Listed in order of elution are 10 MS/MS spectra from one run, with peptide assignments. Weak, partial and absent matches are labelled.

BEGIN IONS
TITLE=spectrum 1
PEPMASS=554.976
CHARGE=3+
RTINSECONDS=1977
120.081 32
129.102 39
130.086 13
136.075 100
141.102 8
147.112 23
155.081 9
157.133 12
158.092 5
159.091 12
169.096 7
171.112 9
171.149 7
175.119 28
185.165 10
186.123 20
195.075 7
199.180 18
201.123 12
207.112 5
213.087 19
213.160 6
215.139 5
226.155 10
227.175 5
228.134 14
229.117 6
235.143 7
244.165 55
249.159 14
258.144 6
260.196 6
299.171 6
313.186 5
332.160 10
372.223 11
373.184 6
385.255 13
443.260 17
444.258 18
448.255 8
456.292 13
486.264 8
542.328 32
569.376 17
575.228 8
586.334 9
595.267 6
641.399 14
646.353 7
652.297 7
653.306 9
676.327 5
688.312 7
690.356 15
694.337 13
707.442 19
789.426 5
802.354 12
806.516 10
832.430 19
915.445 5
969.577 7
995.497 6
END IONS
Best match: KESYSVYVYK[+57.0215]VLK (0.70); else anything else (0.30)
Marked peaks: y1-H2O 129.102, y1-NH3 130.086, imm. Y 136.075, y1 147.112, b2 258.144, y2 260.196, internal VYK[+57.0215] 448.255, b5 595.267, b6-H2O 676.327, b6 694.337, y5 707.442, y6 806.516, y7 969.577

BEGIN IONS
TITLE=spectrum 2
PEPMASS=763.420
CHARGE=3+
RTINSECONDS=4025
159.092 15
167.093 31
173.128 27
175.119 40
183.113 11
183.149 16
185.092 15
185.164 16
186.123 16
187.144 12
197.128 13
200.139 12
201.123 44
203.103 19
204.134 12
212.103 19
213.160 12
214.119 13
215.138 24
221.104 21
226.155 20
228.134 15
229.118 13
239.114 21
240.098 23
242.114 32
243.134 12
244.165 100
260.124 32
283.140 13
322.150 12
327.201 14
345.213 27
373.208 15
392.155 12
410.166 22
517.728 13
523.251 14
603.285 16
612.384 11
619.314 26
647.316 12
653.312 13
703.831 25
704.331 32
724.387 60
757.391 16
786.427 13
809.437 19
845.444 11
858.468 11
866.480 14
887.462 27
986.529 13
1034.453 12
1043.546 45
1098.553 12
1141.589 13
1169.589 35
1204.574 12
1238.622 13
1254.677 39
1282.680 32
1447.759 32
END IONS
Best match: QQSTLIAVPLH[+57.0215]GQSPLVTGER (0.40); else anything else (0.60)
Marked peaks: y1 175.119, b2-H2O 239.114, b2-NH3 240.098, y11²⁺ 619.314, y13²⁺ 724.387, y15²⁺ 809.437, y8 858.468, y9 986.529, y10 1043.546, y13 1447.759

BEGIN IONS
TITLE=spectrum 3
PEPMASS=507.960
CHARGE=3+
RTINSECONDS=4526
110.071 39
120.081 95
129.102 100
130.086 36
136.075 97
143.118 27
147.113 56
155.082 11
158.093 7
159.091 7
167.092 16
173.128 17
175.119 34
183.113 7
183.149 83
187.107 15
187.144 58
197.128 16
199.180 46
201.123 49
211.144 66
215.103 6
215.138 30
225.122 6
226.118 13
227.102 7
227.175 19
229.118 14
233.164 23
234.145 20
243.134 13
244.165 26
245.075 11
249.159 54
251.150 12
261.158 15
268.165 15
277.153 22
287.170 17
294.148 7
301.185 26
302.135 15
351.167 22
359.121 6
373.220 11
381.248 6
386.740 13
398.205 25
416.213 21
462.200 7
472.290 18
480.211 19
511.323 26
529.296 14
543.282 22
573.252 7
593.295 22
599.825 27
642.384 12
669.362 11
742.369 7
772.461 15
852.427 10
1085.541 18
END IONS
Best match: IPLLSDLTH[+57.0215]QISK (0.70); else anything else (0.30)
Marked peaks: imm. H 110.071, y1-H2O 129.102, y1-NH3 130.086, y1 147.113, a2 183.149, b2 211.144, y2 234.145, y9²⁺ 543.282, y10²⁺ 599.825, y5 669.362, y9 1085.541

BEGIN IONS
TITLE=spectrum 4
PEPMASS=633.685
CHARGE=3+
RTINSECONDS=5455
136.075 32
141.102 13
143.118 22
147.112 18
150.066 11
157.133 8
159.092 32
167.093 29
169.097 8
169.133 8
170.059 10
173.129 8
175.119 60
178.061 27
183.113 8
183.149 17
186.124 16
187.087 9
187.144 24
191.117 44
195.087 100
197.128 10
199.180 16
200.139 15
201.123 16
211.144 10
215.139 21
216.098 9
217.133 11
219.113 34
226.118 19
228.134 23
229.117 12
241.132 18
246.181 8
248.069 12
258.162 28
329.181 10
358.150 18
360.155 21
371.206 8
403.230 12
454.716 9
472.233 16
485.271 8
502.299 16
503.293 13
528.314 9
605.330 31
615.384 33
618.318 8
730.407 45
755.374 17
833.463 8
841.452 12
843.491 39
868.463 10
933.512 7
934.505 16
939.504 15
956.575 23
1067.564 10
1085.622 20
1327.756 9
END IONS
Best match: GHYTIGK[+57.0215]EIIDLVLDR (0.70); else anything else (0.30)
Marked peaks: imm. Y 136.075, a2 167.093, y1 175.119, b2 195.087, b3 358.150, y3 403.230, b8²⁺ 472.233, y4-NH3 485.271, y4 502.299, y5 615.384, y6 730.407, y7 843.491, y8 956.575, y9 1085.622, y11 1327.756

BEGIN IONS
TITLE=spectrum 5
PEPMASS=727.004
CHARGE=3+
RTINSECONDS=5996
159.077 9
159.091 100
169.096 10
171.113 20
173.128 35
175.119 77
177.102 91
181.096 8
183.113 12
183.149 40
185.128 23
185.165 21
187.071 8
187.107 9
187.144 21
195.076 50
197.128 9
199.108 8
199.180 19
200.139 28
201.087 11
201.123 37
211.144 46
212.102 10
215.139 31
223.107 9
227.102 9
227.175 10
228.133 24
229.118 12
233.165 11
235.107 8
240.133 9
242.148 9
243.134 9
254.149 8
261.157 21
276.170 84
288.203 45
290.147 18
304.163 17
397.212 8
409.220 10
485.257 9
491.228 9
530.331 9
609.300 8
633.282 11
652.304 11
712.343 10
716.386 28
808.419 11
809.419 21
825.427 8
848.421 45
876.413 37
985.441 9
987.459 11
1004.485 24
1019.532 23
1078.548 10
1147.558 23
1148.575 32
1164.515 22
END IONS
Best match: QVDDLASVWC[+57.0215]QC[+57.0215]GELELR at M+1 (0.90)
Monoisotopic mass: 2176.9881 Da; Order not fixed by the main ion series: Q1-V2, D3-W9, G13-E14, L15-E16
Marked peaks: imm. W 159.091, y1 175.119, a2 200.139, b2 228.133, y2 288.203, internal ELEL 485.257, y4 530.331, y6 716.386, y7 876.413, y8-NH3 987.459, y8 1004.485, y9 1164.515

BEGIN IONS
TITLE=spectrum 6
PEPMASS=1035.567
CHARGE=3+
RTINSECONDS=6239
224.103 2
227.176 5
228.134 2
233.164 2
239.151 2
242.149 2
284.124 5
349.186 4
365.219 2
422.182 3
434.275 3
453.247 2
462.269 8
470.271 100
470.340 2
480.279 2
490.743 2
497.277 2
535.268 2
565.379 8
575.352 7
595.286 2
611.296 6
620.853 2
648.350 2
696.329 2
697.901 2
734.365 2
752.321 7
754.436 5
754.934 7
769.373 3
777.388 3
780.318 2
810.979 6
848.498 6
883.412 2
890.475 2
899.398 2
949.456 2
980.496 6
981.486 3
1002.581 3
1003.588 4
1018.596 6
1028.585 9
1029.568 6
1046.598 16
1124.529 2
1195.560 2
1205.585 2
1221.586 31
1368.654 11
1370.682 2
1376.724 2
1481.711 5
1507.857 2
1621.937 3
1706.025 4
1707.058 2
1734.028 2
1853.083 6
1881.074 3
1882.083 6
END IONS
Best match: VRPVLPGEPTPPPGLLLFPSGPGGPSDPPTR at M+3 (0.90)
Monoisotopic mass: 3100.6710 Da; Order not fixed by the main ion series: V1-L5, P6-E8, P9-T10, P13-G14, S20-G21, P25-D27, P28-R31
Marked peaks: internal LL 227.176, b2-NH3 239.151, internal PGE 284.124, internal PPPG 349.186, internal PPGL 365.219, y4-NH3 453.247, internal PPPGL 462.269, y4 470.271, y10²⁺ 490.743, b5 565.379, internal PPPGLL 575.352, y13²⁺ 611.296, b12²⁺ 620.853, b14²⁺ 697.901, b15²⁺ 754.436, b15²⁺ 13C 754.934, y7 769.373, b16²⁺ 810.979, b8 848.498, y9 883.412, a10 1018.596, b10-H2O 1028.585, b10-NH3 1029.568, b10 1046.598, y12 1124.529, y13 1221.586, y14 1368.654, y15 1481.711, b15 1507.857, a17 1706.025, b17 1734.028, b18 1881.074, b18 13C 1882.083

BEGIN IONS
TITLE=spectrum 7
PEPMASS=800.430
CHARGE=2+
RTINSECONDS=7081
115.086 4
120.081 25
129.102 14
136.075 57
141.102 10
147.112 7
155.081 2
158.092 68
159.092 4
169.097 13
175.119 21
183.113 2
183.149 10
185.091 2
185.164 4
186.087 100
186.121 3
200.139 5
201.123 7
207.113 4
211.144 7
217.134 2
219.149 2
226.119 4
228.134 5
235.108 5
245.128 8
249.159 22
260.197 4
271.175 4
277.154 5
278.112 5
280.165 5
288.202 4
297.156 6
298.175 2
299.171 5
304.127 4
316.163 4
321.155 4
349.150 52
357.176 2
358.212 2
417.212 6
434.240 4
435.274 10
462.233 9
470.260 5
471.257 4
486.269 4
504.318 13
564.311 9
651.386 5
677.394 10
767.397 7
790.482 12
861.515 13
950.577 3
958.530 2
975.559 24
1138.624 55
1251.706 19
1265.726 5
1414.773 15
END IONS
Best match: [+57.0215]-GAYIYNALIEFIR (0.70); else anything else (0.30)
Marked peaks: imm. F 120.081, imm. Y 136.075, a2 158.092, y1 175.119, b2 186.087, internal AY-CO 207.113, internal AY 235.108, internal YI-CO 249.159, y2-NH3 271.175, internal YI 277.154, internal YN 278.112, y2 288.202, internal NAL 299.171, a3 321.155, b3 349.150, a4 434.240, y3 435.274, b4 462.233, y4 564.311, y5 677.394, y6 790.482, y7 861.515, y8-NH3 958.530, y8 975.559, y9 1138.624, y10 1251.706, y11 1414.773

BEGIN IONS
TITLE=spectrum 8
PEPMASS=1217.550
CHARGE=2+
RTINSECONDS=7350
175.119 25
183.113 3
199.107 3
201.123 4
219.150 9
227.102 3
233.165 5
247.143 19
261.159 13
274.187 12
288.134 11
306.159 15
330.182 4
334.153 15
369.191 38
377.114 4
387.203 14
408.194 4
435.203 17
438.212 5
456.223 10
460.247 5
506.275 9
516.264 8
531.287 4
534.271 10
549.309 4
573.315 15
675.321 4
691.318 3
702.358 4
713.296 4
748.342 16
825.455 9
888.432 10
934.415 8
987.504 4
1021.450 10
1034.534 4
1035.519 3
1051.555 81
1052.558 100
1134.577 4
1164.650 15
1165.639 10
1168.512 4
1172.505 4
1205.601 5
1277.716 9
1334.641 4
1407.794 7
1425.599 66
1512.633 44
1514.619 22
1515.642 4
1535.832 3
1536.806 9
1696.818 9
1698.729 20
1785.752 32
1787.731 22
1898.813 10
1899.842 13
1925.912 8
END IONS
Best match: VTWFISWSPC[+57.0215]FSWGC[+57.0215]AGEVR at M+2 (0.99)
Monoisotopic mass: 2431.0878 Da; Order not fixed by the main ion series: V1-T2, P9-C10, G17-E18
Marked peaks: y1 175.119, b2-H2O 183.113, b2 201.123, y2 274.187, b3-H2O 369.191, b3 387.203, internal TWF 435.203, y4 460.247, a4 506.275, b4-H2O 516.264, y5 531.287, b4 534.271, y6 691.318, y12²⁺ 713.296, y7 748.342, y8 934.415, y9 1021.450, y10 1168.512, y12 1425.599, y13 1512.633, y14 1698.729, y15 1785.752, y16 1898.813

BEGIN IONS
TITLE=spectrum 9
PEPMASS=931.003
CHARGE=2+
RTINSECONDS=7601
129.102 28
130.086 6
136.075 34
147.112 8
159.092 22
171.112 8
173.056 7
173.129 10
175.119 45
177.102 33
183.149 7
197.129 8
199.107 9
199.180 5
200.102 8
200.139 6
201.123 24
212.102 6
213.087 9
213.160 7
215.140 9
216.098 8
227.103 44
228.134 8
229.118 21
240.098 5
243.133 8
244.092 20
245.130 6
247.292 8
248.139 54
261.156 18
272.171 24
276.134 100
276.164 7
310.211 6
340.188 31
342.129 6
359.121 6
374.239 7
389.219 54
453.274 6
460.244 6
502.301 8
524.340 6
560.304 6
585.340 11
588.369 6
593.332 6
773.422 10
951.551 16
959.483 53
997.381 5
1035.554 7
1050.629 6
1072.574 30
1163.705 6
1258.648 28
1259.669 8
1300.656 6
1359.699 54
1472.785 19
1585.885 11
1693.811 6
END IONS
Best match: [+57.0215]-FALITWIGENVSGLQR (0.70); else anything else (0.30)
Marked peaks: imm. W 159.092, internal IG 171.112, y1 175.119, a1 177.102, internal IT-H2O 197.129, internal IT 215.140, internal EN-CO 216.098, internal EN 244.092, a2 248.139, b2 276.134, b3 389.219, b4 502.301, b5-H2O 585.340, y7 773.422, y9 959.483, y10 1072.574, y11 1258.648, y12 1359.699, y13 1472.785, y14 1585.885

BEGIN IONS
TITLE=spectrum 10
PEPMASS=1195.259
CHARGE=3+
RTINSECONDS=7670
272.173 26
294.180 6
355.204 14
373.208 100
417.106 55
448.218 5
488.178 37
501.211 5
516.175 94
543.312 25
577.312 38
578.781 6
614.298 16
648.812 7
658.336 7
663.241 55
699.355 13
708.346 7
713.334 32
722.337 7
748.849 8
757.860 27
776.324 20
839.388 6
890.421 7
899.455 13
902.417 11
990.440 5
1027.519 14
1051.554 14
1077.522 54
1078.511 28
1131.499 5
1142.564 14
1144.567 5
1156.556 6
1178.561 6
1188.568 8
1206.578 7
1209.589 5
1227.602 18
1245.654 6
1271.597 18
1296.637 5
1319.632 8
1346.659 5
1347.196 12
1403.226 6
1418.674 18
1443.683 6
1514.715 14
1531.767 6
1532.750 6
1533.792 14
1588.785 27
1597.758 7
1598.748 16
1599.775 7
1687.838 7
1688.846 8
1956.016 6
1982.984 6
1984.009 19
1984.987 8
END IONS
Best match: FQSSAVMALQEAREAYLVGLFEDTNLC[+57.0215]AIHAK at M+1 (0.60); else FQ[+0.9840]SSAVMALQEAREAYLVGLFEDTNLC[+57.0215]AIHAK (0.20); else FQSSAVMALQ[+0.9840]EAREAYLVGLFEDTNLC[+57.0215]AIHAK (0.10)
Either deamidation, or the instrument picked a heavier isotope.
Marked peaks for the leading candidate: y3 355.204, y6 699.355, y13-NH3²⁺ 757.860, y9 1027.519, y10 1142.564, y11 1271.597, y12 1418.674, y13-NH3 1514.715, y13 1531.767, y14 1588.785, y15 1687.838, y15 13C 1688.846

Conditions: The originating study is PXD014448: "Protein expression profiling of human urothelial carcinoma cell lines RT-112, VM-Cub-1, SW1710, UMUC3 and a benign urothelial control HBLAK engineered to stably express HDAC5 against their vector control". Taxonomy: Homo sapiens. The sample: strain: UM-UC-3; material: cultured cells; genotype: HDAC5 overexpression (lentiviral); health: urothelial carcinoma; medium: DMEM GlutaMAX with 10% fetal calf serum. The protease used was trypsin. Precursors were fragmented using HCD; instrument: Q Exactive.